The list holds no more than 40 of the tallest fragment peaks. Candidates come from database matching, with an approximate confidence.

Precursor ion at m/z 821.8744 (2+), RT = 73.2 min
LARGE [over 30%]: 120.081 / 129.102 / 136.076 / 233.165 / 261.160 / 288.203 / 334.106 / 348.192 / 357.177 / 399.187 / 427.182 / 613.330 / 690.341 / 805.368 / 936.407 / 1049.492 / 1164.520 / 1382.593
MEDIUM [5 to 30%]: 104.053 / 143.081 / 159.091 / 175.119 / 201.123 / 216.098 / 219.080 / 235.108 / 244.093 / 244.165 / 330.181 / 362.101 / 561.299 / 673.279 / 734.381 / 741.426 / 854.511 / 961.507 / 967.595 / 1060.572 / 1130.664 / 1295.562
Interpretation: LFSMDLMDESGEIR - 99%
Modified residues: none; Formula: C69H111N17O25S2; Mass error: -2.2 ppm; Cleavages seen: 10 of 13; Protein match: Replication protein A 70 kDa DNA-binding subunit (RPA1, Q24492); Residues: 203-216; Neutral mass: 1641.734 Da
Fragment ions: 104.053 (imm(M)); 120.081 (imm(F)); 175.119 (y1); 219.080 (int(SM)); 233.165 (a2); 235.108 (int(FS)); 261.160 (b2); 288.203 (y2); 330.181 (b3-H2O); 334.106 (int(SMD)); 348.192 (b3); 561.299 (y5); 690.341 (y6); 805.368 (y7); 936.407 (y8); 1049.492 (y9); 1164.520 (y10); 1295.562 (y11); 1382.593 (y12)

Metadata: Sample organism: Drosophila melanogaster. Protease for the digest: trypsin. Instrument: Q Exactive; fragmentation: HCD.